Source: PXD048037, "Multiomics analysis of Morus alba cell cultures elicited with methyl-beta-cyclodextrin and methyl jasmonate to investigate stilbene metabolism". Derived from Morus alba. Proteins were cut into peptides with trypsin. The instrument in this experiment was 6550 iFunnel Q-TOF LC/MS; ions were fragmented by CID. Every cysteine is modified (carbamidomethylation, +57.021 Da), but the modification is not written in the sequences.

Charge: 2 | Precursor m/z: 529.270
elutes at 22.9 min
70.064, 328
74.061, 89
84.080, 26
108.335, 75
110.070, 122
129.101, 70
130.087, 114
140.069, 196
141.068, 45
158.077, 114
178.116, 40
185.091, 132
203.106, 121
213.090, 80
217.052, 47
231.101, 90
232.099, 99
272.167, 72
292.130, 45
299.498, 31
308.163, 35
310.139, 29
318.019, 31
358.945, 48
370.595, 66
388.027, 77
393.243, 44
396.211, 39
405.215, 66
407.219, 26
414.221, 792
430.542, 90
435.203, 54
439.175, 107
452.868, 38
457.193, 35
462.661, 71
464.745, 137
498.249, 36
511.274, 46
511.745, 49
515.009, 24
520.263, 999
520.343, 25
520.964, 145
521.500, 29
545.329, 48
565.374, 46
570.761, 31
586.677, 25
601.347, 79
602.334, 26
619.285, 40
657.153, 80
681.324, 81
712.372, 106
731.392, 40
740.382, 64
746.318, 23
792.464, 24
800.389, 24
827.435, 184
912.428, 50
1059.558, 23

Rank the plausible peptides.
ETPEAHVFK
ID confidence: 90%

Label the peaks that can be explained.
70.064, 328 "imm. P"
74.061, 89 "?"
84.080, 26 "imm. K-NH3"
108.335, 75 "?"
110.070, 122 "imm. H"
129.101, 70 "y1-H2O"
130.087, 114 "y1-NH3"
140.069, 196 "?"
141.068, 45 "?"
158.077, 114 "?"
178.116, 40 "?"
185.091, 132 "?"
203.106, 121 "a2"
213.090, 80 "b2-H2O"
217.052, 47 "?"
231.101, 90 "b2"
232.099, 99 "?"
272.167, 72 "?"
292.130, 45 "?"
299.498, 31 "?"
308.163, 35 "?"
310.139, 29 "b3-H2O"
318.019, 31 "?"
358.945, 48 "?"
370.595, 66 "?"
388.027, 77 "?"
393.243, 44 "y3"
396.211, 39 "?"
405.215, 66 "y7-H2O++"
407.219, 26 "?"
414.221, 792 "y7++"
430.542, 90 "?"
435.203, 54 "?"
439.175, 107 "b4-H2O"
452.868, 38 "?"
457.193, 35 "b4"
462.661, 71 "?"
464.745, 137 "y8++"
498.249, 36 "?"
511.274, 46 "?"
511.745, 49 "?"
515.009, 24 "?"
520.263, 999 "parent-H2O++"
520.343, 25 "?"
520.964, 145 "?"
521.500, 29 "?"
545.329, 48 "?"
565.374, 46 "?"
570.761, 31 "?"
586.677, 25 "?"
601.347, 79 "y5"
602.334, 26 "?"
619.285, 40 "?"
657.153, 80 "?"
681.324, 81 "?"
712.372, 106 "y6-H2O"
731.392, 40 "?"
740.382, 64 "?"
746.318, 23 "?"
792.464, 24 "?"
800.389, 24 "?"
827.435, 184 "y7"
912.428, 50 "?"
1059.558, 23 "?"

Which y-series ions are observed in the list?
y3, y5, y7 and y8.

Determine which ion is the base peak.
Peak at m/z 520.263, assigned parent-H2O++: the whole peptide after loss of water.

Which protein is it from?
SHSP domain-containing protein (L484_006034, W9QP55, Morus notabilis), residues 62 to 70; it is shared, with other genes numbering 5.

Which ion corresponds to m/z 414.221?
The peak at m/z 414.221 is assigned to y7++, which represents the last 7 residues (PEAHVFK), charge 2+.